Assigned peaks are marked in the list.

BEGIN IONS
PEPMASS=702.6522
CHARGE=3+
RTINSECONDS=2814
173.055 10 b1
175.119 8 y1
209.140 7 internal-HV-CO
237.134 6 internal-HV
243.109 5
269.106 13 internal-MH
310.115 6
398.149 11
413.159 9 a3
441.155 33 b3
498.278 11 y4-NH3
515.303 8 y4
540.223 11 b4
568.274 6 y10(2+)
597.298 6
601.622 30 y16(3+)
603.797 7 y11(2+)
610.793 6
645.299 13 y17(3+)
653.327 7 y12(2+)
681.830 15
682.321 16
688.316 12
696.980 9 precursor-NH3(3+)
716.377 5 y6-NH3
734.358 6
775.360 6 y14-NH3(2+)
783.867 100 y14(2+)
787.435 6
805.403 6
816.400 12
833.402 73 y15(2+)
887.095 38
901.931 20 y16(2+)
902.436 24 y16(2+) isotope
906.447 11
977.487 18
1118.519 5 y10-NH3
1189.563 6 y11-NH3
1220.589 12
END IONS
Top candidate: [Carbamyl]-EMHVC[Carbamidomethyl]TVAGC[Carbamidomethyl]NAAFPSRR (0.99)
Mods: carbamylation on the N-terminus, carbamidomethylation on C5 and carbamidomethylation on C10; Elemental formula: C85H136N30O27S3; Calculated mass: 2104.9353 Da; Precursor error: -0.3 ppm; Intensity explained: 70%; Backbone bonds with an ion: 9 of 17; Protein match: Zinc finger protein basonuclin-2 (BNC2, Q6ZN30); Residues: 859-876; Species: Homo sapiens; Order taken from the database: C5-T6, G9-F14, P15-R17

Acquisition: In terms of species, the sample is from Homo sapiens. Recorded for this sample: strain: U2OS; treatment: hydroxyurea; time: 24 h; extract: His10-SUMO-2 conjugate purification (denaturing). Digested with trypsin. Dissociation method: HCD.